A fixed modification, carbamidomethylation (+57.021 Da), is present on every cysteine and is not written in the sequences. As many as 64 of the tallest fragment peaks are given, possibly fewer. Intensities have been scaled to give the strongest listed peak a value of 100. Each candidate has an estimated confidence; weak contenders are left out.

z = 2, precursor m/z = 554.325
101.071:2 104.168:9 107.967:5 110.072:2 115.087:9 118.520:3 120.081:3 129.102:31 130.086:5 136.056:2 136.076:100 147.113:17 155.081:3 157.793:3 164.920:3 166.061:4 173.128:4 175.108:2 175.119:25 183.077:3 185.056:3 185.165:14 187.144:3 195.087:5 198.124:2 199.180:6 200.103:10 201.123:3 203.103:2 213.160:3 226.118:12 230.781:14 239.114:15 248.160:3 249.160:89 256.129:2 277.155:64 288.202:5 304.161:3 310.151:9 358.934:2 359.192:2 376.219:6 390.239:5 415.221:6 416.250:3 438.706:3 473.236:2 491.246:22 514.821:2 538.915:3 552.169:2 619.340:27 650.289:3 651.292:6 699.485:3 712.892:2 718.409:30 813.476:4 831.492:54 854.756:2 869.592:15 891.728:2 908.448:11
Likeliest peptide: YLLVKDQTK (confidence 99%)
Backbone bonds with an ion: 7 of 8
From protein: Melanoma-associated antigen D1 (Tro, Q6DIC6)
Measured neutral mass: 1106.635 Da
Order not fixed by the main ion series: Y1-L2
Marked peaks:
  147.11 y1 +K
  248.16 y2 +T
  376.22 y3 +Q
  491.25 y4 +D
  619.34 y5 +K
  718.41 y6 +V
  831.49 y7 +L
  416.25 y7 2+
  277.16 b2 +YL
  390.24 b3 +L
  129.10 y1-H2O
  130.09 y1-NH3
  359.19 y3-NH3
  473.24 y4-H2O
  813.48 y7-H2O
  249.16 a2
  185.17 int(LV-CO)
  213.16 int(LV)
  101.07 imm Q
  136.08 imm Y

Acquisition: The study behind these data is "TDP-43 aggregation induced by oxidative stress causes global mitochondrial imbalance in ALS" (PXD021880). The material is from Mus musculus. Cleavage enzyme: trypsin. Data acquired on Q Exactive HF. Multiply charged fragments may be listed at their singly charged m/z, since the data were charge-deconvoluted.